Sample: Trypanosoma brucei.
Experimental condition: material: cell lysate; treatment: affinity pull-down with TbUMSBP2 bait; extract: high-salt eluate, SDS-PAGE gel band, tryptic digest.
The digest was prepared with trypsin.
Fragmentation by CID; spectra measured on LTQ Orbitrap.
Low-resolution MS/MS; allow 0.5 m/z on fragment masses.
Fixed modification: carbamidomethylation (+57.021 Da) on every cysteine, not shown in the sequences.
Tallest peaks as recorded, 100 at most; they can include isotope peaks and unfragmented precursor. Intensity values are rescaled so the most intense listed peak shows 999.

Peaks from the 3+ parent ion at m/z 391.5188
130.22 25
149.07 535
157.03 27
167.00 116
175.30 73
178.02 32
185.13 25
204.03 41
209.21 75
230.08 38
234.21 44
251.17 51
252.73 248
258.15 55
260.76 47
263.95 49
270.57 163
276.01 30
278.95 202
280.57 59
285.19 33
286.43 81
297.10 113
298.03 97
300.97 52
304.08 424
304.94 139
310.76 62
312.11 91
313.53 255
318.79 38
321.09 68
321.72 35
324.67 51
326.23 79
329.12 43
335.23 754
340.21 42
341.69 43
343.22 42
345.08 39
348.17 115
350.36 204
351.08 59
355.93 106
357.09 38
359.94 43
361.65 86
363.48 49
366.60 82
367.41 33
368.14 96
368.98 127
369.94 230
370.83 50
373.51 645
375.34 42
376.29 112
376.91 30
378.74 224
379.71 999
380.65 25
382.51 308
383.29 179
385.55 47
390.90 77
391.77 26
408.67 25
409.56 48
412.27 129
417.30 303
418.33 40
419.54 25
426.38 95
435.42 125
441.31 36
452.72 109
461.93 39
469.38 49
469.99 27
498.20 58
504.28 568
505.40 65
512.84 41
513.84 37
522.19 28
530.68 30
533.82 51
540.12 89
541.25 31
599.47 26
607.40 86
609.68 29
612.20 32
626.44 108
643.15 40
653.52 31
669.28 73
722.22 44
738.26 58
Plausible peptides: {"IHCEESLER": "99%"}
Calculated mass: 1171.5292 Da; Bonds covered: 5 of 8; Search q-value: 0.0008; Protein: ribose-phosphate diphosphokinase (Tb10.6k15.0970, Q38A32); Taxon: Trypanosoma brucei; Order not shown by the fragments: I1-H2, C3-E4, E8-R9
Interpreted peaks: [(304.08, "y2"), (417.30, "y3"), (504.28, "y4"), (252.73, "y4(2+)"), (251.17, "b2"), (540.12, "b4"), (270.57, "b4(2+)"), (669.28, "b5"), (335.23, "b5(2+)"), (378.74, "b6(2+)"), (435.42, "b7(2+)"), (426.38, "b7-H2O(2+)"), (418.33, "y3+i"), (505.40, "y4+i"), (541.25, "b4+i")]